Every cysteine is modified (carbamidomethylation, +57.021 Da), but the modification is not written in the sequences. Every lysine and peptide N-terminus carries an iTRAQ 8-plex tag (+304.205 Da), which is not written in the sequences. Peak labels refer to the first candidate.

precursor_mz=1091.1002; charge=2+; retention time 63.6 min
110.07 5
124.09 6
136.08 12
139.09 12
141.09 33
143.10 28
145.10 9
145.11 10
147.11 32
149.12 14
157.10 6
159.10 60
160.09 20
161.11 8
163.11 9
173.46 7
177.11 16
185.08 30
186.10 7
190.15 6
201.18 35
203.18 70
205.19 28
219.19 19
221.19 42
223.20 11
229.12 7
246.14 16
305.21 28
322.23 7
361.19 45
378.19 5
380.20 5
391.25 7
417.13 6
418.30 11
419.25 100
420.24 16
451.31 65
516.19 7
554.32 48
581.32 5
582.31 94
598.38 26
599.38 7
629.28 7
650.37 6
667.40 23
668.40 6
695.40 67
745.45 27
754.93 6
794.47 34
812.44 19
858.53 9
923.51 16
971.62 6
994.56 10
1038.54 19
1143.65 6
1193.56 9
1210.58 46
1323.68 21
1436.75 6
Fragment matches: {"immonium Y": 136.08, "int VE": 229.12, "a1": 391.25, "b1": 419.25, "y1": 451.31, "a2": 554.32, "b2": 582.31, "y2": 598.38, "a3": 667.40, "b3": 695.40, "y3": 745.45, "b4": 794.47, "y4": 858.53, "b5": 923.51, "y5": 971.62, "b6": 1038.54, "y7": 1143.65, "b8-17": 1193.56, "b8": 1210.58, "b9": 1323.68, "b10": 1436.75}
Putative peptide: NYIVEDGDIIFFK (0.99)
Modified residues: only the fixed ones
Formula: C89[13C]14H157N21[15N]2O28
Precursor error: -5.5 ppm
Cleavages seen: 11 of 12
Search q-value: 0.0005
Residues the ladder does not order: G7-D8

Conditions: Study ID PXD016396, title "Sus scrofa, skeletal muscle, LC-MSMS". The biological source of the sample is Sus scrofa domesticus. Conditions of this sample: run type: fraction series; strain: Duroc x Landrace x Large White crossbred; material: longissimus dorsi skeletal muscle; multiplexed diets: control (1.31% lysine), lysine deficiency (0.83% lysine), lysine rescue, pooled reference; fraction: 14. Protease for the digest: trypsin. How were the spectra acquired? On Orbitrap Fusion, using HCD.